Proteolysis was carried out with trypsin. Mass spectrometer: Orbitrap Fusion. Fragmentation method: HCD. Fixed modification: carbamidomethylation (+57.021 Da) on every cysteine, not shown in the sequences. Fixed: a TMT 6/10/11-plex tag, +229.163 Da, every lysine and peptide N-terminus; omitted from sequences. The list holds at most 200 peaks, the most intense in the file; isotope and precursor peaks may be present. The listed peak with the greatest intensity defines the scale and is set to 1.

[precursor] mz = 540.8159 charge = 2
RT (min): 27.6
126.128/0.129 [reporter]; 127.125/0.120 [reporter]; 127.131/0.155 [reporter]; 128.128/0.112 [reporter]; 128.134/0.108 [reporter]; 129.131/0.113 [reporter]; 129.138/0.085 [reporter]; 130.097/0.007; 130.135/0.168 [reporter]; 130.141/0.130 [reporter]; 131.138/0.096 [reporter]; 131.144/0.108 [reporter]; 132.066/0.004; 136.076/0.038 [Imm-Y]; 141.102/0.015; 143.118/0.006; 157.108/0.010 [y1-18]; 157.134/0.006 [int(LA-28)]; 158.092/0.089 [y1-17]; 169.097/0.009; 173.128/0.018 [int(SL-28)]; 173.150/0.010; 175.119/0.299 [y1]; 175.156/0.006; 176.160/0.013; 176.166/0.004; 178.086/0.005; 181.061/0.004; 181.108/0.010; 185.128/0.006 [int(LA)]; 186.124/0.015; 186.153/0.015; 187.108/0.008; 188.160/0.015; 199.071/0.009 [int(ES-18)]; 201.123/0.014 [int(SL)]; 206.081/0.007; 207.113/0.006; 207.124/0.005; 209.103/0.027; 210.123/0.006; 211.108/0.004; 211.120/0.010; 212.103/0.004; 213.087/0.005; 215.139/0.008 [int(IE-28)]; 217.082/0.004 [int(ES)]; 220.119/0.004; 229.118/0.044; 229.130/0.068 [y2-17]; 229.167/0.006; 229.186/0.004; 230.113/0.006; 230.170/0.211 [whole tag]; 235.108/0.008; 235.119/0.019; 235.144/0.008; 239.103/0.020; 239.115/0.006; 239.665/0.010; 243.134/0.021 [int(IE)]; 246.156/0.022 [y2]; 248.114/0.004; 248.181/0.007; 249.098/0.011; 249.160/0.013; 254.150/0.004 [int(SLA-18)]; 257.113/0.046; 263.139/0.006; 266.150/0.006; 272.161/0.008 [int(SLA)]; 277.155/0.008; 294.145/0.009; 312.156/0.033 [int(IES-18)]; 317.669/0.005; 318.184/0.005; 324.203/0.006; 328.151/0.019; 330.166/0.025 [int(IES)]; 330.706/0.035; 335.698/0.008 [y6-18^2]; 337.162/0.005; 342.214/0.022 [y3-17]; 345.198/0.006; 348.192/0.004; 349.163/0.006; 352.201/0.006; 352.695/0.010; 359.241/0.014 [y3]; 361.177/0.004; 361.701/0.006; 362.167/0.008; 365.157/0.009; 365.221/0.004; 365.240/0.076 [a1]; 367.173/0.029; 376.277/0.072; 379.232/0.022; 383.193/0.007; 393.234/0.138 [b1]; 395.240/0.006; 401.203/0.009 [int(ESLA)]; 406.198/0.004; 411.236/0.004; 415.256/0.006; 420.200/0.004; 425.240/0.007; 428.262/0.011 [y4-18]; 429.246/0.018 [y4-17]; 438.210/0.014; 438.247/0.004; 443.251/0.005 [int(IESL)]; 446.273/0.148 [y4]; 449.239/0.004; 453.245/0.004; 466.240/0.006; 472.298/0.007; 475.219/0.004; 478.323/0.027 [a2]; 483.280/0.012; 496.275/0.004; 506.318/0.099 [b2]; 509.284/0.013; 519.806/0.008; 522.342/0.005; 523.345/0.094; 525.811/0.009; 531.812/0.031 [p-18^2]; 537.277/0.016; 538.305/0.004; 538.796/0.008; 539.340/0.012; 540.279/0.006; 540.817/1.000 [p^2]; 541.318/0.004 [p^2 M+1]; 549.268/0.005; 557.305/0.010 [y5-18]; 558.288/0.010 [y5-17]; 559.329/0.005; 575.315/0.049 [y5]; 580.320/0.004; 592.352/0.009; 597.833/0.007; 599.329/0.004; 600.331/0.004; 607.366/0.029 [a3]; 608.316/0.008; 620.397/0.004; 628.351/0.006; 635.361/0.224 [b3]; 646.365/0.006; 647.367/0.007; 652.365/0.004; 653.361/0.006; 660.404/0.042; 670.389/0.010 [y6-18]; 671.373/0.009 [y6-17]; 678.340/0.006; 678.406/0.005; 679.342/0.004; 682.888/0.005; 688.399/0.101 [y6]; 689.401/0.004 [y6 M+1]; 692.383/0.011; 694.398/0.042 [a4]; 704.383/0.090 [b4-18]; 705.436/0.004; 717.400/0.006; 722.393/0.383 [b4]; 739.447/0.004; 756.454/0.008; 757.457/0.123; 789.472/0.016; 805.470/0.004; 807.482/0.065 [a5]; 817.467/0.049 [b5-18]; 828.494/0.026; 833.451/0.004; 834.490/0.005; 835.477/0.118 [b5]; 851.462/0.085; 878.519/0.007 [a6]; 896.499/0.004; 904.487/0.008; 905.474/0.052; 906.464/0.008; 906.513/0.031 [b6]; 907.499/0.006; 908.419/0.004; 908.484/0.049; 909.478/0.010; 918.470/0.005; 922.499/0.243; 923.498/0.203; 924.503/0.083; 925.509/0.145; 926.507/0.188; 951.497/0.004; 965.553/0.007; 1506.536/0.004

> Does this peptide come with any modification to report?
No, none.

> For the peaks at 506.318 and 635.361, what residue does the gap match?
The gap amounts to 129.043; the matching residue is glutamate (E) at residue mass 129.043.

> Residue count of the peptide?
Length: 7 residues.

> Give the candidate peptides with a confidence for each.
#1 YIESLAR (very high)

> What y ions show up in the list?
y1, y2, y3, y4, y5 and y6.

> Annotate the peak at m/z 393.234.
The peak at m/z 393.234 is the ion b1, which here means the first residue (Y), charge 1+.

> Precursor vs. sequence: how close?
Taking 540.8162 as the calculated m/z, the error equals -0.5 ppm.

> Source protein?
Cytoplasmic linker associated protein 1 (Clasp1, F1LNQ9), residues 1041 to 1047.